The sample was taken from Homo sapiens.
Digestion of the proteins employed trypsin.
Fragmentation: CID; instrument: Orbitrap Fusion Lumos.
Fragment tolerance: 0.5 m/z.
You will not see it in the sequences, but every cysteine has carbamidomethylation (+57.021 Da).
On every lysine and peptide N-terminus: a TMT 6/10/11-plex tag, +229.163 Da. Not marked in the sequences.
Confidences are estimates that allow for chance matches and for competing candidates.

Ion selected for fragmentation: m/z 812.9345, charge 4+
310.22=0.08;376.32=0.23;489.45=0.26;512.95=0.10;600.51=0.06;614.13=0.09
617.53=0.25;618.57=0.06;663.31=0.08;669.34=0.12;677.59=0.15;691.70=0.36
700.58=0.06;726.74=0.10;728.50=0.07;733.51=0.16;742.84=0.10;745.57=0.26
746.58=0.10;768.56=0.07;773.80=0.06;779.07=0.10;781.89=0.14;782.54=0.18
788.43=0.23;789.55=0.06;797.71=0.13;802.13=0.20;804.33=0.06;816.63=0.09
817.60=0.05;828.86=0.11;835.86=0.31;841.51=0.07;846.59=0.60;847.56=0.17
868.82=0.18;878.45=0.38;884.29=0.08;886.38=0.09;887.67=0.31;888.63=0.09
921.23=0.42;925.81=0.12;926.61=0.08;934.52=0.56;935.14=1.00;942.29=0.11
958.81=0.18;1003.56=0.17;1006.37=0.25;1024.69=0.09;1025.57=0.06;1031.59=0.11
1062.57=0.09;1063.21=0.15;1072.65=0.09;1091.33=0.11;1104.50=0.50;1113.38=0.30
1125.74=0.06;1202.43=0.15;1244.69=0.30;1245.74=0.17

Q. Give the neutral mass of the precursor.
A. First m/z − 1.00728, then × 4: 3247.709 Da.

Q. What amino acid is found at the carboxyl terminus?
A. Residue: lysine (K).

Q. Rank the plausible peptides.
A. ECTLLPETAHPDAAFQLTHAAQQLK - very high

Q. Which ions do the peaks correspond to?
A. y(1) 376.32 | y(2) 489.45 | y(7)++ 512.95 | y(3)-NH3 600.51 | y(3) 617.53 | y(3) 13C 618.57 | y(16)+++ 669.34 | b(10)++ 691.70 | y(18)+++ 726.74 | y(4)-NH3 728.50 | b(4) 733.51 | y(4) 745.57 | y(4) 13C 746.58 | b(12)-H2O++ or b(19)+++ 788.43 | b(12)++ 797.71 | y(20)+++ 802.13 | y(5) 816.63 | y(5) 13C 817.60 | y(13)++ 828.86 | b(21)+++ 835.86 | b(5) 846.59 | b(5) 13C 847.56 | b(14)++ 868.82 | b(22)+++ 878.45 | y(14)++ 886.38 | y(6) 887.67 | y(6) 13C 888.63 | b(23)+++ 921.23 | y(15)++ 934.52 | b(15)++ 942.29 | b(16)++ 1006.37 | y(7) 1024.69 | y(7) 13C 1025.57 | b(17)++ 1062.57 | b(7) 1072.65 | b(18)++ 1113.38 | y(8) 1125.74 | y(20)++ 1202.43 | b(9) 1244.69 | b(9) 13C 1245.74